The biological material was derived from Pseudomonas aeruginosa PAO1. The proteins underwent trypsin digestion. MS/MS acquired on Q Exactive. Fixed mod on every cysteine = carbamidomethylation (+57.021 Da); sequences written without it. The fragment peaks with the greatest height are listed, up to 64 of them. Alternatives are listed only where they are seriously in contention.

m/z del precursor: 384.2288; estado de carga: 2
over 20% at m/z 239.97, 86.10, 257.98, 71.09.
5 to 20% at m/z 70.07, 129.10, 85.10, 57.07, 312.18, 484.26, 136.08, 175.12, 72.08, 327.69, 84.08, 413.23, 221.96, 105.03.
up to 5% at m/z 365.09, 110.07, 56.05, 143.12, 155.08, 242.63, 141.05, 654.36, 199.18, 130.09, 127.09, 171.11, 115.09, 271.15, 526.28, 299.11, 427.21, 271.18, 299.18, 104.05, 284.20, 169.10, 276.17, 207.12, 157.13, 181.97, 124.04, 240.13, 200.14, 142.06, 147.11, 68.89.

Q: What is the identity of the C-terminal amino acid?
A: R = arginine.

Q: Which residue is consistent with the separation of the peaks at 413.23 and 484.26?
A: The gap comes to 71.03. The residue that fits is alanine (A), residue mass 71.04.

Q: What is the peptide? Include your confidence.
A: LGIAHTR (99%)

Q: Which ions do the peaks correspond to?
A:
86.10 immonium L/I
484.26 y4
175.12 y1
327.69 y6 2+
413.23 y3
110.07 immonium H
143.12 a2
242.63 y4 2+
654.36 y6
171.11 b2
299.18 y5 2+
284.20 b3
276.17 y2

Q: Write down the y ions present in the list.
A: y1, y2, y3, y4, y5 and y6.